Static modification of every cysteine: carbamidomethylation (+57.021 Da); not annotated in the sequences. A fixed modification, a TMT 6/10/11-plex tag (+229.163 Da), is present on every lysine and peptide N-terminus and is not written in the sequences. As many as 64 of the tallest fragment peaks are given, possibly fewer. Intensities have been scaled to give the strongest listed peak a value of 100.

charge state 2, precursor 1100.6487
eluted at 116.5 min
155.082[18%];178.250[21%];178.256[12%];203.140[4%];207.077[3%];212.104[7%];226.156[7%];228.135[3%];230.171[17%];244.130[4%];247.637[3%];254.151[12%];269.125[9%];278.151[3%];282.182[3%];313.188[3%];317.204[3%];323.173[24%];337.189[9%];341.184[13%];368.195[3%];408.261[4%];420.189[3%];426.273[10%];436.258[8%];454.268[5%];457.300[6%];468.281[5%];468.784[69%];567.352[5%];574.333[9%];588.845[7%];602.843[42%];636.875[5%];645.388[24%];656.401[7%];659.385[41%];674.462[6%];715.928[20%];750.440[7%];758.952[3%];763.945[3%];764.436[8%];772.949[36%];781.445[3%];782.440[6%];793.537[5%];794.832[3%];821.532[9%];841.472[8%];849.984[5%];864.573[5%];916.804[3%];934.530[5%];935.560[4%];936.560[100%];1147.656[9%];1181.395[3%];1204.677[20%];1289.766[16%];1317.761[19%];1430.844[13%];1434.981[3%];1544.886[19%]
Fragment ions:
  203.140 y2 +LA
  656.401 y7
  317.204 b1 +S
  674.462 b2 +K
  821.532 b3 +F
  936.560 b4 +D
  1147.656 b6 +PN
  1204.677 b7 +G
  1317.761 b8 +I
  659.385 b8++
  1430.844 b9 +L
  715.928 b9++
  1544.886 b10 +N
  772.949 b10++
  849.984 b12++ +PG
  763.945 b10-H2O++
  764.436 b10-NH3++
  841.472 b12-NH3++
  934.530 b14-NH3++
  793.537 a3
  1289.766 a8
  155.082 int PG
  212.104 int PN
  228.135 int LN
  244.130 int GVS
  254.151 int PGV
  269.125 int PNG
  341.184 int PGVS
  368.195 int NPGV
  454.268 int PGVSL
  567.352 int PGVSLL
  230.171 intact tag
Sequences that fit: {"SKFDPNGILNPGVSLLA": "99%"}
Modified residues: only the fixed ones
Mass error: +7.2 ppm
Intensity explained: 59%
Protein match: FAD linked oxidase domain protein (Dhaf_4383, B8FVI6)
Taxon: Desulfitobacterium hafniense
Measured neutral mass: 2199.283 Da
Order taken from the database: P5-N6, P11-G12, V13-L15, L16-A17

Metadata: The specimen is from Desulfitobacterium hafniense DCB-2. The sample: strain: DCB-2; material: cells; extract: OFF-Gel peptide fraction; fraction: 06. Proteins were digested with trypsin. Recorded with HCD fragmentation (instrument: Orbitrap Fusion Lumos).